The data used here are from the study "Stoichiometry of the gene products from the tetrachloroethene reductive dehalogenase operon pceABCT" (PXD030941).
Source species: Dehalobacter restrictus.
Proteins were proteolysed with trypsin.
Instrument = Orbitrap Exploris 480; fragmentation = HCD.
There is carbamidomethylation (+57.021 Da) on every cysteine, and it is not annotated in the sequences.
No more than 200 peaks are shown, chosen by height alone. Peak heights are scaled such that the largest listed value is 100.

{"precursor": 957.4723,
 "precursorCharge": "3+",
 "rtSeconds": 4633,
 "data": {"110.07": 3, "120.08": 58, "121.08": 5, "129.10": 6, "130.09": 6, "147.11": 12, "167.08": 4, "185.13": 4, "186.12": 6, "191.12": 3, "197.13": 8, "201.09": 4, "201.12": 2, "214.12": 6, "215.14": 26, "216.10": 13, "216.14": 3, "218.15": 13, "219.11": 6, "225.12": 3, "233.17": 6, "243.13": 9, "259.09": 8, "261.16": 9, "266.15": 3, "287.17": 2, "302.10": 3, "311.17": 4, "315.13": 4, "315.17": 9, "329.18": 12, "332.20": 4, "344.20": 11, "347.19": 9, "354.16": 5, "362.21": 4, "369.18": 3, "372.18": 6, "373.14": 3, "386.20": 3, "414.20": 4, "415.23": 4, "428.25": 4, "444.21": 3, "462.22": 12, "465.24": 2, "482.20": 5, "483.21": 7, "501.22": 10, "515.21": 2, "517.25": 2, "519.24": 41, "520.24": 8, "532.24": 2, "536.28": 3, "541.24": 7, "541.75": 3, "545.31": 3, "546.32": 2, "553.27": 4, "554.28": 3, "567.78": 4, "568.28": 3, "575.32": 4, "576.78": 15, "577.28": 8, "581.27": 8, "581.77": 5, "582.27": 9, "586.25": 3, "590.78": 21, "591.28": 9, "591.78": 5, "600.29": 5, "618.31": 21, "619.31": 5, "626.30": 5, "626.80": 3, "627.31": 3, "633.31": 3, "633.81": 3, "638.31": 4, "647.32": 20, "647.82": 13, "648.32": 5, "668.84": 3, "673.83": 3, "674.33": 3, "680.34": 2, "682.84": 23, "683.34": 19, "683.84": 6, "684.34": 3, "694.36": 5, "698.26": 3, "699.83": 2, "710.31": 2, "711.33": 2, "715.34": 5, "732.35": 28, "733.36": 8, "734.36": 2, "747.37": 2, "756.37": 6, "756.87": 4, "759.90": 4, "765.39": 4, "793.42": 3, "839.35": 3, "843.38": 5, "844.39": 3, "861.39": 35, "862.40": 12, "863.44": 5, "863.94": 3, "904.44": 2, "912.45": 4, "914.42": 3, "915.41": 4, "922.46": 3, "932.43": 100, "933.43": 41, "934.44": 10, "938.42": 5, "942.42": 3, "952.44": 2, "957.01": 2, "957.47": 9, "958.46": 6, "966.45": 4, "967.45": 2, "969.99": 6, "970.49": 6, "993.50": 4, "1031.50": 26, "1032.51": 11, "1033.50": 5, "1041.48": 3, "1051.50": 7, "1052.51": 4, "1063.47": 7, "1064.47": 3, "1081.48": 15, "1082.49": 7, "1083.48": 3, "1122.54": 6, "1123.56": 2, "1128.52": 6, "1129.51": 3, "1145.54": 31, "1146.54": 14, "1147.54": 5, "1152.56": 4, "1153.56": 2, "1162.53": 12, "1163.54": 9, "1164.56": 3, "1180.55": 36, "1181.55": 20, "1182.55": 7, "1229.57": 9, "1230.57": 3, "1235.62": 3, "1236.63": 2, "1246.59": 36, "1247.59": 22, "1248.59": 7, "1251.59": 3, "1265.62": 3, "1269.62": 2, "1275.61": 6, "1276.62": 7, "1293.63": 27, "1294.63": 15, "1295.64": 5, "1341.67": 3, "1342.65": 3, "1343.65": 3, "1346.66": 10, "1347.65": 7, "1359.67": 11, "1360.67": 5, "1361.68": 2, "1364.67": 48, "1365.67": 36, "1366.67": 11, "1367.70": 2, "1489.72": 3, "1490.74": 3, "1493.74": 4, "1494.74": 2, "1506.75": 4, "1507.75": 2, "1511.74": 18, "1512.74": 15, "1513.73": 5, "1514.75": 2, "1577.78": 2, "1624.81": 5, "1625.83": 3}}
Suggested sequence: EIEEVTQHDVLAFLTNVAENVGDEAK
Estimated probability: 0.99
Other contenders: none
Chemical formula: C124H196N32O46
Calculated monoisotopic mass: 2869.3981 Da
Error: -1.1 ppm
Explained intensity: 86%
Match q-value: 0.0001
Species: Dehalobacter restrictus
Peaks accounted for: [(147.11, "y1"), (218.15, "y2"), (347.19, "y3"), (462.22, "y4"), (519.24, "y5"), (618.31, "y6"), (732.35, "y7"), (861.39, "y8"), (932.43, "y9"), (1031.50, "y10"), (1145.54, "y11"), (1246.59, "y12"), (1359.67, "y13"), (680.34, "y13²⁺"), (1506.75, "y14"), (1577.78, "y15"), (243.13, "b2"), (372.18, "b3"), (501.22, "b4"), (600.29, "b5"), (966.45, "b8"), (1081.48, "b9"), (541.24, "b9²⁺"), (1180.55, "b10"), (590.78, "b10²⁺"), (1293.63, "b11"), (647.32, "b11²⁺"), (1364.67, "b12"), (682.84, "b12²⁺"), (1511.74, "b13"), (756.37, "b13²⁺"), (1624.81, "b14"), (863.44, "b15²⁺"), (969.99, "b17²⁺"), (129.10, "y1-H2O"), (130.09, "y1-NH3"), (201.12, "y2-NH3"), (329.18, "y3-H2O"), (444.21, "y4-H2O"), (843.38, "y8-H2O"), (914.42, "y9-H2O"), (915.41, "y9-NH3"), (1128.52, "y11-NH3"), (1229.57, "y12-NH3"), (1341.67, "y13-H2O"), (1342.65, "y13-NH3"), (1489.72, "y14-NH3"), (225.12, "b2-H2O"), (354.16, "b3-H2O"), (483.21, "b4-H2O"), (582.27, "b5-H2O"), (1063.47, "b9-H2O"), (532.24, "b9-H2O²⁺"), (1162.53, "b10-H2O"), (1275.61, "b11-H2O"), (638.31, "b11-H2O²⁺"), (1346.66, "b12-H2O"), (673.83, "b12-H2O²⁺"), (1493.74, "b13-H2O"), (747.37, "b13-H2O²⁺"), (215.14, "a2"), (1152.56, "a10"), (185.13, "int(LA)"), (186.12, "int(NV-CO)"), (191.12, "int(AF-CO)"), (201.09, "int(AE)"), (214.12, "int(NV)"), (216.10, "int(TN)"), (219.11, "int(AF)"), (233.17, "int(FL-CO)"), (259.09, "int(EE)"), (261.16, "int(FL)"), (302.10, "int(GDE)"), (315.13, "int(AEN)"), (315.17, "int(TNV)"), (332.20, "int(LAF)"), (344.20, "int(FLT-H2O)"), (362.21, "int(FLT)"), (373.14, "int(GDEA)"), (386.20, "int(TNVA)"), (414.20, "int(NVAE)"), (428.25, "int(LTNV)"), (465.24, "int(HDVL)"), (482.20, "int(TQHD)"), (110.07, "imm H"), (120.08, "imm F"), (121.08, "imm F+i"), (216.14, "a2+i"), (520.24, "y5+i"), (541.75, "b9²⁺+i"), (591.28, "b10²⁺+i"), (591.78, "b10²⁺+2i"), (619.31, "y6+i"), (647.82, "b11²⁺+i"), (648.32, "b11²⁺+2i"), (674.33, "b12-H2O²⁺+i"), (683.34, "b12²⁺+i"), (683.84, "b12²⁺+2i"), (684.34, "b12²⁺+3i"), (733.36, "y7+i"), (734.36, "y7+2i"), (756.87, "b13²⁺+i"), (844.39, "y8-H2O+i"), (862.40, "y8+i"), (863.94, "b15²⁺+i"), (933.43, "y9+i"), (934.44, "y9+2i"), (967.45, "b8+i"), (970.49, "b17²⁺+i"), (1032.51, "y10+i"), (1064.47, "b9-H2O+i"), (1082.49, "b9+i"), (1083.48, "b9+2i"), (1146.54, "y11+i"), (1147.54, "y11+2i"), (1153.56, "a10+i"), (1163.54, "b10-H2O+i"), (1181.55, "b10+i"), (1182.55, "b10+2i"), (1230.57, "y12-NH3+i"), (1247.59, "y12+i"), (1248.59, "y12+2i"), (1276.62, "b11-H2O+i"), (1294.63, "b11+i"), (1295.64, "b11+2i"), (1343.65, "y13-NH3+i"), (1347.65, "b12-H2O+i"), (1360.67, "y13+i"), (1361.68, "y13+2i"), (1365.67, "b12+i"), (1366.67, "b12+2i"), (1490.74, "y14-NH3+i"), (1494.74, "b13-H2O+i"), (1507.75, "y14+i"), (1512.74, "b13+i"), (1513.73, "b13+2i")]